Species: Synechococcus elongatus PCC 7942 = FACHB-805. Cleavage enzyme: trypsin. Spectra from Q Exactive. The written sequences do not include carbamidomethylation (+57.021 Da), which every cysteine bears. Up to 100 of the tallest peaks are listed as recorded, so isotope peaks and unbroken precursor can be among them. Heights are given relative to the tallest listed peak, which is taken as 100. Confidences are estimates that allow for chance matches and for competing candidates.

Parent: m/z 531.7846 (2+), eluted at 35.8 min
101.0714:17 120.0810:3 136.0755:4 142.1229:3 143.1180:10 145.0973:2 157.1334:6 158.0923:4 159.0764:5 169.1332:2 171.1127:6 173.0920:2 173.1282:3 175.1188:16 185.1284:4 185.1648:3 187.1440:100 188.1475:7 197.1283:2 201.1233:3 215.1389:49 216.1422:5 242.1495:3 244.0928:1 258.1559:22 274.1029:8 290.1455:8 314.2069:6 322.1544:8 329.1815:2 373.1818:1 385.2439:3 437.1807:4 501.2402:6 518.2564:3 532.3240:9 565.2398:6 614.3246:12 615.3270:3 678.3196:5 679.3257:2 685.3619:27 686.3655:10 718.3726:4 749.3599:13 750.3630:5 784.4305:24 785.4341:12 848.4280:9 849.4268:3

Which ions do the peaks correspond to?
- 175.1188: y1 +R
- 322.1544: y2 +M(+15.99)
- 437.1807: y3 +D
- 565.2398: y4 +Q
- 678.3196: y5 +L
- 749.3599: y6 +A
- 848.4280: y7 +V
- 215.1389: b2 +TL
- 314.2069: b3 +V
- 385.2439: b4 +A
- 158.0923: y1-NH3
- 258.1559: y2-CH4SO
- 373.1818: y3-CH4SO
- 501.2402: y4-CH4SO
- 614.3246: y5-CH4SO
- 685.3619: y6-CH4SO
- 784.4305: y7-CH4SO
- 197.1283: b2-H2O
- 187.1440: a2
- 143.1180: internal VA-CO
- 157.1334: internal AL-CO
- 171.1127: internal VA
- 185.1284: internal AL
- 242.1495: internal LQ
- 244.0928: internal QD
- 101.0714: imm Q
- 188.1475: a2 M+1
- 216.1422: b2 M+1
- 615.3270: y5-CH4SO M+1
- 679.3257: y5 M+1
- 686.3655: y6-CH4SO M+1
- 750.3630: y6 M+1
- 785.4341: y7-CH4SO M+1
- 849.4268: y7 M+1

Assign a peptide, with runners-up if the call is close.
TLVALQDM(+15.99)R
Confidence: 99%
Close rivals: none found